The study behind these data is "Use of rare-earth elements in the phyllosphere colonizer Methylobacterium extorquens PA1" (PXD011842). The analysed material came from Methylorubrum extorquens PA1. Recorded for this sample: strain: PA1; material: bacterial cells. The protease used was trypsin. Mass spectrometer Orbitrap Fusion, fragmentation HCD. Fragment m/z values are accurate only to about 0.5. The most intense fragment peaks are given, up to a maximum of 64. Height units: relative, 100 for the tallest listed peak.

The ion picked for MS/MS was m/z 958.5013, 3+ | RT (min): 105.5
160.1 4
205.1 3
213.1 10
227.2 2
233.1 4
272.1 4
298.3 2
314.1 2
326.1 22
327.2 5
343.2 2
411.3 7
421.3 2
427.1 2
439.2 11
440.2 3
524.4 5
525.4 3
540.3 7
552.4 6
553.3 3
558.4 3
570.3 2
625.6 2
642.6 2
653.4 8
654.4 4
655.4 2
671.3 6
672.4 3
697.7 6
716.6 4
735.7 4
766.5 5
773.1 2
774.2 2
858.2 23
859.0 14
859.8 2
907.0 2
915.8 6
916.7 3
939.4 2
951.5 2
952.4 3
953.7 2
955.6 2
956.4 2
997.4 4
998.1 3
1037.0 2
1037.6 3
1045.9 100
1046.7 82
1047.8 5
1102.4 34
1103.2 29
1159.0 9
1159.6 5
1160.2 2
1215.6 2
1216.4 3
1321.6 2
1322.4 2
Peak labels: 716.6 [y12++] | 858.2 [y15++] | 915.8 [y16++] | 1045.9 [y18++] | 1102.4 [y19++] | 1159.0 [y20++] | 233.1 [b2+] | 558.4 [b5+] | 671.3 [b6+] | 1159.6 [b10+] | 427.1 [b4-H2O+] | 540.3 [b5-H2O+] | 653.4 [b6-H2O+] | 766.5 [b7-H2O+] | 205.1 [a2+] | 654.4 [b6-H2O+ isotope] | 672.4 [b6+ isotope]
Candidates, best first: {"MTPDLILPYDGILPVFASRPVWC(+57.02)GR": 0.99}
Modifications: carbamidomethylation on C23; Bonds covered: 7 of 24; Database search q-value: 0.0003; Neutral mass: 2872.482 Da; Residues whose order the peaks leave open: M1-T2, P3-L5, P8-Y9, G11-L13, P14-R25